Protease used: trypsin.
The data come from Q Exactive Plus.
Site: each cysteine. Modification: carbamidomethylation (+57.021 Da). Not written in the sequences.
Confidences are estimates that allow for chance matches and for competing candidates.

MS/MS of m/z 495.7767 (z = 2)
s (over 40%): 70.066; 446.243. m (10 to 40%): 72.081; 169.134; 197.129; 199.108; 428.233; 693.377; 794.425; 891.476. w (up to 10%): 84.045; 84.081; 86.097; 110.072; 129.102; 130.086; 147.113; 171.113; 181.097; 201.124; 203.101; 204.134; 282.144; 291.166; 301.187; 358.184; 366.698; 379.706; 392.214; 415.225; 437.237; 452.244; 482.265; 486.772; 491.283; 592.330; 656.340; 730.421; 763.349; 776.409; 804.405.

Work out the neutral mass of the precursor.
Multiplying (m/z − 1.00728) by 2 gives a neutral mass of 989.539 Da.

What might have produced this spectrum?
1. VPTTTVTSGK, probability 99%

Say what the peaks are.
446.243,y9++
70.066,imm P
794.425,y8
72.081,imm V
693.377,y7
169.134,a2
199.108,int. PT
197.129,b2
891.476,y9
592.330,y6
171.113,int. PT-CO
392.214,y4
437.237,y9-H2O++
491.283,y5
291.166,y3
201.124,int. TV
129.102,y1-H2O
147.113,y1
204.134,y2
84.081,imm K-NH3
130.086,y1-NH3
776.409,y8-H2O
486.772,prec-H2O++
181.097,int. PT-H2O
482.265,b5-H2O
203.101,int. TT

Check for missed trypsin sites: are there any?
None present.

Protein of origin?
Large ribosomal subunit protein eL22 (NEZAVI_LOCUS12774, A0A9P0HMW5), residues 23 to 32.

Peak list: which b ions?
b2.